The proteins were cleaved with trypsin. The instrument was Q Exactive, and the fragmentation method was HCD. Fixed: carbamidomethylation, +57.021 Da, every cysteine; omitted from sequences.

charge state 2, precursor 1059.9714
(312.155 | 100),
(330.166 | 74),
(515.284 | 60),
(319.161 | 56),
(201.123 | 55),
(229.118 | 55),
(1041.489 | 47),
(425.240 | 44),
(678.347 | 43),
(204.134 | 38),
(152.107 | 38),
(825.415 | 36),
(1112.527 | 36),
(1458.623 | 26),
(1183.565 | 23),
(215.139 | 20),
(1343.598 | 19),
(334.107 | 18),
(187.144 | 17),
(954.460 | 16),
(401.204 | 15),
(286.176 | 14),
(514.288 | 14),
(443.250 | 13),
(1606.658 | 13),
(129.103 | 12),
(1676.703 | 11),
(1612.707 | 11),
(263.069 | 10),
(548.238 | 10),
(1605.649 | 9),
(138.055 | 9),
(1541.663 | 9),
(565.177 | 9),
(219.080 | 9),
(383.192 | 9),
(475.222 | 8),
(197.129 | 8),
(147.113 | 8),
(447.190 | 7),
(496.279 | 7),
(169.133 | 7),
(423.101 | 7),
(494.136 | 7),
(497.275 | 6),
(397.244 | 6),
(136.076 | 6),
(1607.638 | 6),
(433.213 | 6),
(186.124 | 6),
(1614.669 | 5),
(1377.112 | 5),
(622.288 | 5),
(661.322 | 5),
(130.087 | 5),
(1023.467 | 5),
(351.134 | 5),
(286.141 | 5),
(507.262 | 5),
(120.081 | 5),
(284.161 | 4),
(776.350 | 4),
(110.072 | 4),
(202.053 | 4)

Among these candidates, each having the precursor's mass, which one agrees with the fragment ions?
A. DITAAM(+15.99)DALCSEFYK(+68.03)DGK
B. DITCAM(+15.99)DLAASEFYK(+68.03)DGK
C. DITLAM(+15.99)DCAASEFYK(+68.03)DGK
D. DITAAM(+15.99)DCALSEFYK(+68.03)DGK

Answer C: DITLAM(+15.99)DCAASEFYK(+68.03)DGK. Matched fragment ions of the b and y series: 11 for A, 12 for B, 20 for C and 11 for D.

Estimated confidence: 99%
Peak labels:
imm(F)	120.081
y1-H2O	129.103
y1-NH3	130.087
imm(Y)	136.076
y1	147.113
y2-H2O	186.124
internal-IT-CO	187.144
internal-IT-H2O	197.129
a2	201.123
y2	204.134
internal-IT	215.139
internal-AM(+15.99)	219.080
b2	229.118
internal-M(+15.99)D	263.069
internal-TLA	286.176
b3-H2O	312.155
y3	319.161
b3	330.166
internal-AM(+15.99)D	334.107
internal-M(+15.99)DC	423.101
b4-H2O	425.240
internal-TLAM(+15.99)	433.213
b4	443.250
internal-LAM(+15.99)D	447.190
internal-YK(+68.03)D	475.222
internal-AM(+15.99)DC	494.136
b5-H2O	496.279
y4-H2O	497.275
internal-FYK(+68.03)	507.262
b5	514.288
y4	515.284
internal-FYK(+68.03)D	622.288
b6	661.322
y5	678.347
b7	776.350
y6	825.415
y7	954.460
y8	1041.489
y9	1112.527
y10	1183.565
y11	1343.598
y12	1458.623
y13-CH4SO	1541.663
y13	1605.649
y13 M+1	1606.658
y14	1676.703